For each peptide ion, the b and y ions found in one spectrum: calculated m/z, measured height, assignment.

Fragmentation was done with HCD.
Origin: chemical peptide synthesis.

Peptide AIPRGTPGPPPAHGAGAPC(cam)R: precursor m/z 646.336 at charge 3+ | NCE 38
(175.119 : 8) y(1)+; (185.128 : 5) b(2)+; (375.716 : 5) b(8)++; (413.193 : 19) y(8)++; (424.243 : 8) b(9)++; (432.202 : 8) y(3)+;
(472.769 : 11) b(10)++; (497.238 : 3) y(10)++; (503.239 : 2) y(4)+; (545.764 : 14) y(11)++; (560.261 : 10) y(5)+; (594.291 : 4) y(12)++;
(596.352 : 8) b(6)+; (625.344 : 1) b(13)++; (631.298 : 17) y(6)+; (653.854 : 2) b(14)++; (688.320 : 58) y(7)+; (717.884 : 2) b(16)++;
(750.426 : 100) b(8)+; (825.378 : 18) y(8)+; (847.478 : 6) b(9)+; (876.939 : 7) y(18)++; (896.416 : 14) y(9)+; (993.468 : 37) y(10)+;
(1090.521 : 22) y(11)+; (1112.621 : 13) b(12)+

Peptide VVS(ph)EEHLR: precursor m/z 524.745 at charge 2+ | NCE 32
(175.119 : 51) y(1)+; (199.144 : 66) b(2)+; (277.656 : 6) y(4)++; (288.203 : 41) y(2)+; (342.177 : 4) y(5)++; (366.142 : 11) b(3)+;
(425.262 : 82) y(3)+; (425.676 : 25) y(6)++; (475.211 : 11) y(7)++; (554.305 : 84) y(4)+; (683.347 : 55) y(5)+; (850.345 : 100) y(6)+;
(949.414 : 4) y(7)+

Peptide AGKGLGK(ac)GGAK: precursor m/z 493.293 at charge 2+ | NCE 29
(129.066 : 3) b(2)+; (147.113 : 11) y(1)+; (218.150 : 3) y(2)+; (257.161 : 9) b(3)+; (275.171 : 3) y(3)+; (314.182 : 13) b(4)+;
(332.193 : 13) y(4)+; (427.266 : 14) b(5)+; (429.264 : 52) y(9)++; (457.775 : 39) y(10)++; (484.288 : 21) b(6)+; (502.298 : 5) y(5)+;
(559.320 : 44) y(6)+; (654.393 : 4) b(7)+; (672.404 : 18) y(7)+; (711.415 : 4) b(8)+; (729.425 : 100) y(8)+; (768.436 : 3) b(9)+;
(839.473 : 6) b(10)+; (857.520 : 5) y(9)+; (914.542 : 2) y(10)+

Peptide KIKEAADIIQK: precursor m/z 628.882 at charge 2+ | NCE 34
(147.113 : 61) y(1)+; (242.186 : 28) b(2)+; (275.171 : 53) y(2)+; (370.281 : 14) b(3)+; (378.716 : 11) b(7)++; (388.255 : 25) y(3)+;
(435.258 : 11) b(8)++; (501.340 : 31) y(4)+; (508.293 : 47) y(9)++; (616.366 : 14) y(5)+; (641.398 : 11) b(6)+; (687.404 : 25) y(6)+;
(756.425 : 50) b(7)+; (758.441 : 47) y(7)+; (869.509 : 94) b(8)+; (887.483 : 69) y(8)+; (982.593 : 44) b(9)+; (1015.578 : 100) y(9)+;
(1110.652 : 14) b(10)+; (1128.662 : 31) y(10)+

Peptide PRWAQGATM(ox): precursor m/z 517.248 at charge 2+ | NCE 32
(166.053 : 100) y(1)+; (254.161 : 13) b(2)+; (267.101 : 48) y(2)+; (338.138 : 1) y(3)+; (348.682 : 2) b(6)++; (384.201 : 3) b(7)++;
(395.159 : 2) y(4)+; (434.725 : 4) b(8)++; (440.240 : 3) b(3)+; (511.278 : 10) b(4)+; (523.218 : 2) y(5)+; (639.336 : 25) b(5)+;
(696.358 : 21) b(6)+; (767.395 : 43) b(7)+; (868.442 : 26) b(8)+

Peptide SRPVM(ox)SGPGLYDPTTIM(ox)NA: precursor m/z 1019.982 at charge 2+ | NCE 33
(204.098 : 9) y(2)+; (244.140 : 17) b(2)+; (351.133 : 60) y(3)+; (440.262 : 8) b(4)+; (443.216 : 2) b(9)++; (464.217 : 10) y(4)+;
(499.758 : 8) b(10)++; (565.265 : 3) y(5)+; (581.290 : 3) b(11)++; (587.297 : 10) b(5)+; (638.803 : 11) b(12)++; (674.329 : 10) b(6)+;
(687.330 : 5) b(13)++; (731.350 : 11) b(7)+; (737.853 : 3) b(14)++; (763.365 : 18) y(7)+; (788.377 : 7) b(15)++; (844.919 : 2) b(16)++;
(878.392 : 2) y(8)+; (885.425 : 8) b(9)+; (918.437 : 2) b(17)++; (998.509 : 22) b(10)+; (1161.572 : 29) b(11)+; (1276.599 : 100) b(12)+;
(1373.652 : 1) b(13)+; (1474.699 : 8) b(14)+; (1575.747 : 6) b(15)+; (1688.831 : 7) b(16)+

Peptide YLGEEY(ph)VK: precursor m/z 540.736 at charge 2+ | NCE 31
(147.113 : 2) y(1)+; (246.181 : 2) y(2)+; (277.155 : 12) b(2)+; (334.176 : 2) b(3)+; (459.204 : 3) y(7)++; (489.211 : 8) y(3)+;
(618.253 : 10) y(4)+; (747.296 : 3) y(5)+; (804.318 : 100) y(6)+; (917.402 : 15) y(7)+